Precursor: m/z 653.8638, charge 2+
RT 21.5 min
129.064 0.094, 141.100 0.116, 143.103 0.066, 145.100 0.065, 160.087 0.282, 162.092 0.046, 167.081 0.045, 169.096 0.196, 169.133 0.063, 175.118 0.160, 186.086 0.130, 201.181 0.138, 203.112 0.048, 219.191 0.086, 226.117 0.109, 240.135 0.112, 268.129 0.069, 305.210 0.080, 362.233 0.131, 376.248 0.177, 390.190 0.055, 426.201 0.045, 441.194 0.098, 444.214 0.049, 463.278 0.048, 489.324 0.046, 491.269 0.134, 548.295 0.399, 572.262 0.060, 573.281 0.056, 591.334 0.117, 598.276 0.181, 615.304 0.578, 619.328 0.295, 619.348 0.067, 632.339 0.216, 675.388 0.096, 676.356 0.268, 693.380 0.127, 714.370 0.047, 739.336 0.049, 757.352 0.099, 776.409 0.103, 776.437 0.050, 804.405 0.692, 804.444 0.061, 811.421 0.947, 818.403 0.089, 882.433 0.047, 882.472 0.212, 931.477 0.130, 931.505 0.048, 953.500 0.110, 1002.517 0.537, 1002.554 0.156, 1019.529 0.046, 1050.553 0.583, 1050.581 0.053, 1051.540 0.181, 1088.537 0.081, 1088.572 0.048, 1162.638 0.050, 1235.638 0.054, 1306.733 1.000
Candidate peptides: {"(itraq8)-ALADTENLR": 0.99}
Theoretical neutral mass: 1305.7195 Da | Matched intensity: 21% | Backbone bonds with an ion: 6 of 8 | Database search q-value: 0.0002 | Source protein: GrpE protein homolog 1, mitochondrial (Grpel1, Q99LP6) | Order taken from the database: A3-D4, E6-N7
Assignments:
- 175.12: y1+
- 632.34: y5+
- 818.40: y7+
- 931.48: y8+
- 376.25: b1+
- 489.32: b2+
- 675.39: b4+
- 776.44: b5+
- 1019.53: b7+
- 615.30: y5-NH3+
- 1002.52: b7-NH3+
- 305.21: tag ion

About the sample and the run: The sample comes from Mus musculus. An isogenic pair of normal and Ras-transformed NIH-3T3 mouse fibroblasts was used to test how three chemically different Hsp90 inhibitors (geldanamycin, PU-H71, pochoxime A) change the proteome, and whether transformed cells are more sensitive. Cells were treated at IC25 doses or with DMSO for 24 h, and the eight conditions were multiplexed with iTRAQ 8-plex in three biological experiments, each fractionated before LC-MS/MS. Conditions of this sample: material: cultured fibroblast cells; time: 24 h treatment; medium: DMEM with 10% fetal bovine serum; mixed in run: normal NIH-3T3 and Ras-transformed NIH-3T3 cells treated with vehicle (DMSO), geldanamycin, PU-H71 or pochoxime A. The digesting enzyme was trypsin. Tandem mass spectra were obtained on TripleTOF 5600.